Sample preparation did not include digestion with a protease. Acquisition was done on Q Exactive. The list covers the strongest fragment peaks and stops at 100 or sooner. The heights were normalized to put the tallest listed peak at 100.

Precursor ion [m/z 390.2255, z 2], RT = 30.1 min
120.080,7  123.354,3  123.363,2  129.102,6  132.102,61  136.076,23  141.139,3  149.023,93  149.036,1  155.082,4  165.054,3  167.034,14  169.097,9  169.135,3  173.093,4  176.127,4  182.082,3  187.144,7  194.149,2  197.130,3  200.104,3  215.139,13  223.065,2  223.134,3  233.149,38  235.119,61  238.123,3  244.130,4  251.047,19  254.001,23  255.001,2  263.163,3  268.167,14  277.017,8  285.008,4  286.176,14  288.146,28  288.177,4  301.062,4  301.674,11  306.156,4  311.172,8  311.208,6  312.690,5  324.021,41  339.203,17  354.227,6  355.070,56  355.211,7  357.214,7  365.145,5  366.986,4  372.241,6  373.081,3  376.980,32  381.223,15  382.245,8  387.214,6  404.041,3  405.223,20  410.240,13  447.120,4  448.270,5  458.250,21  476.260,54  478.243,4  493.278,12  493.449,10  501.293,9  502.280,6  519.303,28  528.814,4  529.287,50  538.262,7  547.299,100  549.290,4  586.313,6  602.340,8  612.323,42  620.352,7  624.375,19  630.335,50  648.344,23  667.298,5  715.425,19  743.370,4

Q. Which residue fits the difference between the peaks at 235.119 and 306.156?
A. The gap amounts to 71.037; the matching residue is alanine (A) at residue mass 71.037.

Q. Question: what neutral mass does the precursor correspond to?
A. First m/z − 1.00728, then × 2: 778.436 Da.

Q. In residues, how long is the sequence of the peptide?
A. 8 residues long.

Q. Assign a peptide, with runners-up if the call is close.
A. HPAVAATL
ID confidence: firm, 99%

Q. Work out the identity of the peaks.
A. 132.102 y_1 +L, 233.149 y_2 +T, 235.119 b_2 +HP, 306.156 b_3 +A, 405.223 b_4 +V, 476.260 b_5 +A, 547.299 b_6 +A, 648.344 b_7 +T, 215.139 y_2-18, 286.176 y_3-18, 357.214 y_4-18, 624.375 y_7-18, 288.146 b_3-18, 387.214 b_4-18, 458.250 b_5-18, 529.287 b_6-18, 630.335 b_7-18, 519.303 a_6, 620.352 a_7, 381.223 precursor-18(2+), 155.082 AT-18 internal, 169.097 PA internal, 173.093 AT internal, 244.130 AAT internal, 268.167 PAV internal, 339.203 PAVA internal, 410.240 PAVAA internal

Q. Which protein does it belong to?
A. Kinesin light chain 1 (KLC1, Q07866), residues 293 to 300; number of other genes with the same peptide: 3.